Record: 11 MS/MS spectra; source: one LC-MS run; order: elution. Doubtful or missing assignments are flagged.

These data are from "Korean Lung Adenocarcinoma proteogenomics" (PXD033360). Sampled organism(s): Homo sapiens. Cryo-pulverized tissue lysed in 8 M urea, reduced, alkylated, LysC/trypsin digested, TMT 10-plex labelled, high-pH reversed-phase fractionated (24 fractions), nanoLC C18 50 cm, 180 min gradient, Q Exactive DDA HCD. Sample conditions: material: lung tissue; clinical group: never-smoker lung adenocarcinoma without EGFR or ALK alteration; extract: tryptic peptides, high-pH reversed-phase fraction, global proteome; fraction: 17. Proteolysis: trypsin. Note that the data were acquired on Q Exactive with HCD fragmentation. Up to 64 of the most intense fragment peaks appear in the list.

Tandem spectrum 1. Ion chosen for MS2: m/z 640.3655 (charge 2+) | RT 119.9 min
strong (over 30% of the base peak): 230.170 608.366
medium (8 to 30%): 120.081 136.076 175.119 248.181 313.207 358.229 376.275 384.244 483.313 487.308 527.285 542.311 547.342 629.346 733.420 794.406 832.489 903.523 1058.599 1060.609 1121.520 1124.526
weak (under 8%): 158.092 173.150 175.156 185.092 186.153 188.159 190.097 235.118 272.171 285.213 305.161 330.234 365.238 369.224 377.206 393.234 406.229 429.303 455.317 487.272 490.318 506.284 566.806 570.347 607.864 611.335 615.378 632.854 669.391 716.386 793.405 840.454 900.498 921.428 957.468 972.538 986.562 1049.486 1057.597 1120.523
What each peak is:
608.366  precursor-CH4SO 2+
230.170  intact tag
376.275  y1
733.420  y4
483.313  b3-CH4SO
547.342  y3
384.244  b2-CH4SO
832.489  y5
903.523  y6
490.318  y2
669.391  b4-CH4SO
716.386  y4-NH3
377.206  b1
840.454  b6-CH4SO
Likeliest peptide: [TMT6plex]-M[Oxidation]AVWGNK[TMT6plex] (high, 90%)
Mass error: +0.3 ppm
Share of listed intensity explained: 47%
Bond coverage: 6 of 6
Measured neutral mass: 1278.716 Da

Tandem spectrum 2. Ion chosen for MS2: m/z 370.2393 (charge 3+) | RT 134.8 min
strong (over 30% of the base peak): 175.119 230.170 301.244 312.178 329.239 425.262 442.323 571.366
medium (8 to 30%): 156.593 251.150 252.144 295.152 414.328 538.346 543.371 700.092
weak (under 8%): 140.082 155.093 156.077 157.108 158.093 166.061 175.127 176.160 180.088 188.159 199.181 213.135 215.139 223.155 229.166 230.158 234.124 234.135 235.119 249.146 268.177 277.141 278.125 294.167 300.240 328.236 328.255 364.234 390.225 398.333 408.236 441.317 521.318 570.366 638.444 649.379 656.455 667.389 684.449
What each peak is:
329.239  b1
571.366  b3
442.323  b2
175.119  y1
425.262  y3
230.170  intact tag
312.178  y2
301.244  a1
543.371  a3
251.150  LH internal
538.346  y4
295.152  y2-NH3
414.328  a2
156.593  y2 2+
158.093  y1-NH3
294.167  y2-H2O
684.449  b4
408.236  y3-NH3
223.155  LH-CO internal
213.135  y3 2+
649.379  y5-H2O
667.389  y5
157.108  y1-H2O
656.455  a4
364.234  precursor-H2O 3+
521.318  y4-NH3
Likeliest peptide: [TMT6plex]-VLEILHR (low, 60%); alternatively [TMT6plex]-VLEIIHR (very low, 35%)
Measured neutral mass: 1107.696 Da

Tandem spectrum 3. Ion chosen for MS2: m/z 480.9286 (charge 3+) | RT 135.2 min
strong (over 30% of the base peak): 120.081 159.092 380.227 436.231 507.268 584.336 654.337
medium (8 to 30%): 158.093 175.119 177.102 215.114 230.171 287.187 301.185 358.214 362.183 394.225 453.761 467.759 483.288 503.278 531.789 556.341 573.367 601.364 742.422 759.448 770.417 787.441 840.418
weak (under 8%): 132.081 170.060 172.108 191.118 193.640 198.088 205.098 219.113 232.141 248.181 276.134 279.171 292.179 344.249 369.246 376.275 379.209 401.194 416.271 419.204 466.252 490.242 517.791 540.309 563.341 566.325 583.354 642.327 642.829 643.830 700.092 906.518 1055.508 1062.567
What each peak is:
120.081  F immonium
507.268  y5
159.092  W immonium
436.231  y4
654.337  y6
584.336  b4-NH3
175.119  y1
158.093  y1-NH3
230.171  intact tag
467.759  b6 2+
531.789  b8 2+
215.114  y2-NH3
759.448  a5
483.288  b3-NH3
770.417  b5-NH3
177.102  GF-CO internal
394.225  b5 2+
787.441  b5
601.364  b4
362.183  y3-NH3
503.278  b7 2+
301.185  b4 2+
840.418  y7
573.367  a4
276.134  FAG internal
232.141  y2
419.204  y4-NH3
490.242  y5-NH3
583.354  b4-H2O
205.098  GF internal
191.118  FA-CO internal
1055.508  y10
1062.567  b8
379.209  y3
193.640  b1 2+
219.113  FA internal
292.179  b4-H2O 2+
Likeliest peptide: [TMT6plex]-RGGTWFAGFGR (very high, 99%)
Mass error: +1.0 ppm
Share of listed intensity explained: 75%
Bond coverage: 8 of 10
Measured neutral mass: 1439.764 Da

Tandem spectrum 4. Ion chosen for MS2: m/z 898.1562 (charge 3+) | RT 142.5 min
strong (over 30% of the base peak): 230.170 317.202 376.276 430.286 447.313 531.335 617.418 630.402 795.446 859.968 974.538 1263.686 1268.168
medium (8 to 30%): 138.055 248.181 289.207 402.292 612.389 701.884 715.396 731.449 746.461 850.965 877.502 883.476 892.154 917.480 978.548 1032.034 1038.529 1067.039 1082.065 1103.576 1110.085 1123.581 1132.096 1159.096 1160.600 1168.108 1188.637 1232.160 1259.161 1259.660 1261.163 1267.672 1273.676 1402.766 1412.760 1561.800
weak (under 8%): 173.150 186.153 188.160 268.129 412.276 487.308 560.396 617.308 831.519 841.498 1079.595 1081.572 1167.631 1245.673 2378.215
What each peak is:
230.170  intact tag
859.968  y14 2+
974.538  b7
376.276  y1
531.335  b3
795.446  y13 2+
1263.686  y10
317.202  b1
617.418  y4
447.313  y2
630.402  b4
430.286  b2
1132.096  y19 2+
715.396  b11 2+
402.292  a2
892.154  precursor-H2O 3+
1038.529  b17 2+
1032.034  y17 2+
1123.581  b19 2+
289.207  a1
1159.096  b20 2+
731.449  b5
746.461  y5
917.480  y15 2+
850.965  y14-H2O 2+
1160.600  b9
877.502  y6
1273.676  b10
1103.576  b8
1067.039  b18 2+
978.548  y7
1082.065  y18 2+ M+1
701.884  y11-NH3 2+
1188.637  y20 2+
612.389  b4-H2O
1412.760  b11-NH3
1402.766  y11-NH3
841.498  b6-H2O
412.276  b2-H2O
1081.572  y18 2+
560.396  y3
1245.673  y10-H2O
1079.595  y8
Likeliest peptide: [TMT6plex]-SITVTQDEGIRPSTTMEGLAK[TMT6plex] (very high, 99%)
Mass error: -1.9 ppm
Share of listed intensity explained: 79%
Bond coverage: 19 of 20
Measured neutral mass: 2691.447 Da

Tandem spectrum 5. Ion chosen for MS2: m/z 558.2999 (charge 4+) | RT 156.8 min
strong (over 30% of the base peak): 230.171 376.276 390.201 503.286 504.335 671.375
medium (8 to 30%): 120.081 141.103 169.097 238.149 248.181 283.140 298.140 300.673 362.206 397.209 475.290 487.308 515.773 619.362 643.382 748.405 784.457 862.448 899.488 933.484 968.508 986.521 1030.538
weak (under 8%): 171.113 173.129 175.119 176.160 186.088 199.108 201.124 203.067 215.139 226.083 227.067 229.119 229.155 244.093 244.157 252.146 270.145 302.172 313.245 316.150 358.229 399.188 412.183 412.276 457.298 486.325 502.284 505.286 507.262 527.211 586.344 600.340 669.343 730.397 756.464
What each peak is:
503.286  b2
671.375  b4
376.276  y1
390.201  b1
504.335  y2
230.171  intact tag
619.362  y3
487.308  y2-NH3
475.290  a2
169.097  PA internal
141.103  PA-CO internal
362.206  a1
283.140  PAN internal
1030.538  y7
968.508  b7-H2O
899.488  b6
862.448  y5
643.382  a4
748.405  y4
397.209  PALD internal
298.140  LDS-H2O internal
986.521  b7
515.773  y7 2+
784.457  b5
933.484  y6
270.145  TPA internal
600.340  b3
173.129  SL-CO internal
244.093  NE internal
412.183  PANE internal
730.397  y4-H2O
201.124  SL internal
229.119  LD internal
226.083  NE-H2O internal
527.211  PANED internal
215.139  LT internal
316.150  LDS internal
171.113  TP-CO internal
302.172  SLT internal
486.325  y2-H2O
507.262  y7-NH3 2+
203.067  DS internal
244.157  y2-NH3 2+
186.088  AN internal
199.108  TP internal
756.464  a5
Likeliest peptide: [TMT6plex]-C[Carbamidomethyl]IPALDSLTPANEDQK[TMT6plex] (very high, 99%)
Mass error: -0.5 ppm
Share of listed intensity explained: 87%
Bond coverage: 14 of 15
Measured neutral mass: 2229.170 Da

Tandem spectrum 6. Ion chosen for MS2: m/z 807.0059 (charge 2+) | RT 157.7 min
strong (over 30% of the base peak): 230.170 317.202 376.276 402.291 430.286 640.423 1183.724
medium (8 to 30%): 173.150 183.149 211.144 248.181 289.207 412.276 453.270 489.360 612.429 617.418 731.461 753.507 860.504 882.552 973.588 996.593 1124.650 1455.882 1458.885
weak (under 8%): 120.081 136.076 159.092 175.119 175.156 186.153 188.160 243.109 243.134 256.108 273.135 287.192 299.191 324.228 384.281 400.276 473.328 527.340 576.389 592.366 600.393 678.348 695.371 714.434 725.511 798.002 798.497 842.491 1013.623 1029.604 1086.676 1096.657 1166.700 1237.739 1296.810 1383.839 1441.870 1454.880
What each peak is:
230.170  intact tag
317.202  b1
430.286  b2
376.276  y1
1183.724  y8
402.291  a2
640.423  b4
489.360  y2
731.461  y4
860.504  y5
289.207  a1
753.507  b5
973.588  y6
1124.650  b8
617.418  y3
882.552  b6
612.429  a4
211.144  LP internal
412.276  b2-H2O
453.270  PLLE internal
996.593  b7
183.149  LP-CO internal
798.497  precursor-NH3 2+
527.340  b3
695.371  PLLENQ internal
1166.700  y8-NH3
1086.676  y7
600.393  y3-NH3
1296.810  y9
1237.739  b9
725.511  a5
714.434  y4-NH3
324.228  LPL internal
798.002  precursor-H2O 2+
592.366  y8 2+
243.109  NQ internal
842.491  y5-H2O
1096.657  a8
243.134  LE internal
Likeliest peptide: [TMT6plex]-SLPLLENQIK[TMT6plex] (very high, 99%)
Mass error: +0.4 ppm
Share of listed intensity explained: 81%
Bond coverage: 9 of 9
Measured neutral mass: 1611.997 Da

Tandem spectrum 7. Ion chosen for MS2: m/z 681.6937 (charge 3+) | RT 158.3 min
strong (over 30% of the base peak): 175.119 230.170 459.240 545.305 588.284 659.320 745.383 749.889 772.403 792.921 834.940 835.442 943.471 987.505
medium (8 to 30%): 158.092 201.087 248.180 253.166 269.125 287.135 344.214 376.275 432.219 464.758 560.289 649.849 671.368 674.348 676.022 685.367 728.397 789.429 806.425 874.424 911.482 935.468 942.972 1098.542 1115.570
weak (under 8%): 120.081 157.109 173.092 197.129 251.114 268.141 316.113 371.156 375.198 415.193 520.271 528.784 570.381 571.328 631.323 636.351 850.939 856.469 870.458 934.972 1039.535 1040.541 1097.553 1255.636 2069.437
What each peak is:
175.119  y1
659.320  b4
459.240  b2
230.170  intact tag
545.305  y5
588.284  b3
745.383  y7
749.889  b11 2+
835.442  b13 2+ M+1
772.403  b5
834.940  b13 2+
792.921  y14 2+
987.505  y9
874.424  y8
649.849  b9 2+
911.482  b6-NH3
1115.570  y10
464.758  b6 2+
158.092  y1-NH3
728.397  y13 2+
432.219  y4
1098.542  y10-NH3
685.367  b10 2+
560.289  a3
674.348  y6
344.214  b1
287.135  y2-NH3
806.425  b12 2+
201.087  EA internal
676.022  precursor-NH3 3+
415.193  y4-NH3
528.784  b7 2+
934.972  b15 2+
1040.541  b7-NH3 M+1
1039.535  b7-NH3
870.458  b14 2+
157.109  y1-H2O
1097.553  y10-H2O
173.092  EA-CO internal
375.198  y3
520.271  b7-NH3 2+
316.113  DEA internal
631.323  a4
Likeliest peptide: [TMT6plex]-NDEALRQLEAELGAER (very high, 99%)
Mass error: -0.1 ppm
Share of listed intensity explained: 81%
Bond coverage: 15 of 15
Measured neutral mass: 2042.059 Da

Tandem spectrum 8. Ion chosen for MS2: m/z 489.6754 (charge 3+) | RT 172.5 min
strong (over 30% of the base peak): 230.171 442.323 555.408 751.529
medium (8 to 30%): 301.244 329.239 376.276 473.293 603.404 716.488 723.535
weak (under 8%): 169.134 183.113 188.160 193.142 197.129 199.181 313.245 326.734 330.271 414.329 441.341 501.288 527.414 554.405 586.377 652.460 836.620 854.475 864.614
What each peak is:
555.408  b3
442.323  b2
230.171  intact tag
751.529  b5
329.239  b1
603.404  y3
376.276  y1
716.488  y4
473.293  y2-NH3
301.244  a1
723.535  a5
652.460  b4
527.414  a3
169.134  PV-CO internal
864.614  b6
414.329  a2
197.129  PV internal
586.377  y3-NH3
836.620  a6
Likeliest peptide: [TMT6plex]-VLLPVLLNK[TMT6plex] (very high, 99%)
Mass error: +2.9 ppm
Share of listed intensity explained: 94%
Bond coverage: 7 of 8
Measured neutral mass: 1466.004 Da

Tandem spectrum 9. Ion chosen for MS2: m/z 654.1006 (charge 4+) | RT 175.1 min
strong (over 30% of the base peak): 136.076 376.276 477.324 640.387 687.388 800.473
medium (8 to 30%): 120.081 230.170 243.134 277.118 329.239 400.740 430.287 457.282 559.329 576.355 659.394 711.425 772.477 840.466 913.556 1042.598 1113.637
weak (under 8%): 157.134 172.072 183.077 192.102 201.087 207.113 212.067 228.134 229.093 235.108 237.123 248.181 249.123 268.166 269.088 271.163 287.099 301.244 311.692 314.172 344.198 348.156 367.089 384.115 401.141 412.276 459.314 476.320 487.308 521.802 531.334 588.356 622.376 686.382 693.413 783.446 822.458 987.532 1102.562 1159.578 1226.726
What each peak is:
687.388  b4
800.473  b5
477.324  y2
376.276  y1
640.387  y3
136.076  Y immonium
711.425  y4
559.329  b3
120.081  F immonium
230.170  intact tag
1042.598  b7
1113.637  b8
913.556  b6
329.239  b1
659.394  a4
243.134  IE internal
772.477  a5
430.287  b2
277.118  FE internal
840.466  y5
822.458  y5-H2O
201.087  EA internal
622.376  y3-H2O
401.141  NNGD internal
229.093  NN internal
987.532  y6
693.413  y4-H2O
1226.726  b9
207.113  AY-CO internal
531.334  a3
314.172  IEA internal
287.099  NGD internal
228.134  IN internal
301.244  a1
459.314  y2-H2O
235.108  AY internal
1159.578  y8
348.156  FEA internal
172.072  NG internal
412.276  b2-H2O
183.077  EA-H2O internal
1102.562  y7
249.123  FE-CO internal
311.692  y3-H2O 2+
783.446  b5-NH3
Likeliest peptide: [TMT6plex]-VTEQLIEAINNGDFEAYTK[TMT6plex] (very high, 99%)
Mass error: -0.2 ppm
Share of listed intensity explained: 88%
Bond coverage: 17 of 18
Measured neutral mass: 2612.373 Da

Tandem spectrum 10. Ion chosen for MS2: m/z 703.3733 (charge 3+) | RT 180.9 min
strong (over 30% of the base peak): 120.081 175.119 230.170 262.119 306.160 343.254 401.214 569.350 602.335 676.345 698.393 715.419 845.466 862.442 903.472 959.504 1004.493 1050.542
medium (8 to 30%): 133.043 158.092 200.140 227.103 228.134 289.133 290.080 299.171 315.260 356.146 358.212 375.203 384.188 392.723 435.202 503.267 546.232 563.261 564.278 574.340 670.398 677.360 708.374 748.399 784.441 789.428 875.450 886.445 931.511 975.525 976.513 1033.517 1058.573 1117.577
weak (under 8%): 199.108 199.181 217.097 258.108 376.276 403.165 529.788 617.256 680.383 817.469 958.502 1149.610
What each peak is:
698.393  b4
120.081  F immonium
343.254  b1
959.504  b6
175.119  y1
262.119  FN internal
1050.542  y8
230.170  intact tag
903.472  y7
676.345  y5
306.160  y2
845.466  b5
569.350  b3
315.260  a1
563.261  y4
789.428  y6
670.398  a4
158.092  y1-NH3
227.103  PE internal
228.134  NL internal
1058.573  b7
375.203  FNL internal
356.146  PEE internal
886.445  y7-NH3
931.511  a6
1033.517  y8-NH3
435.202  y3
200.140  NL-CO internal
546.232  y4-NH3
289.133  y2-NH3
817.469  a5
617.256  PEEFN internal
258.108  QE internal
1149.610  y9
680.383  b4-H2O
199.108  PE-CO internal
Likeliest peptide: [TMT6plex]-IPEEFNVFNLIQEMR (very high, 99%)
Mass error: +0.3 ppm
Share of listed intensity explained: 63%
Bond coverage: 13 of 14
Measured neutral mass: 2107.098 Da

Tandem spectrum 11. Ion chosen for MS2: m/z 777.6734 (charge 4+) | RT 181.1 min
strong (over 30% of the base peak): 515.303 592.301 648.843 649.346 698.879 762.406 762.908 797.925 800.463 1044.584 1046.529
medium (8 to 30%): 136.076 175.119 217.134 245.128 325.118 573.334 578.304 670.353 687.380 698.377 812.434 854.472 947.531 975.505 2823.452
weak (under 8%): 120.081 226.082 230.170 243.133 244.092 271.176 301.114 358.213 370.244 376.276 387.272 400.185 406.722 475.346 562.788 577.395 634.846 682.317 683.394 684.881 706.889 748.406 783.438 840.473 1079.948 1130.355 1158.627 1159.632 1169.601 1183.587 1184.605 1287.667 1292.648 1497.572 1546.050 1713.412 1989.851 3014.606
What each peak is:
592.301  b9 2+
797.925  b13 2+
1044.584  y9
649.346  b10 2+ M+1
800.463  y7
762.908  b12 2+ M+1
1046.529  b8
648.843  b10 2+
698.879  b11 2+ M+1
515.303  b3
762.406  b12 2+
687.380  y6
698.377  b11 2+
812.434  b6
573.334  y5
217.134  PF-CO internal
854.472  b14 2+
175.119  y1
947.531  y8
245.128  PF internal
975.505  b7
136.076  Y immonium
670.353  y6-NH3
387.272  y3
1159.632  y10 M+1
683.394  b5
1158.627  y10
301.114  NGE internal
120.081  F immonium
230.170  intact tag
271.176  y2-NH3
358.213  PFL internal
1183.587  b9
783.438  y7-NH3
400.185  NGEV internal
1287.667  y11
243.133  IE internal
244.092  EN internal
226.082  EN-H2O internal
370.244  y3-NH3
Likeliest peptide: [TMT6plex]-LGDPAEYAHLVQAIIENPFLNGEVIR (very high, 99%)
Mass error: -0.3 ppm
Share of listed intensity explained: 88%
Bond coverage: 20 of 25
Measured neutral mass: 3106.664 Da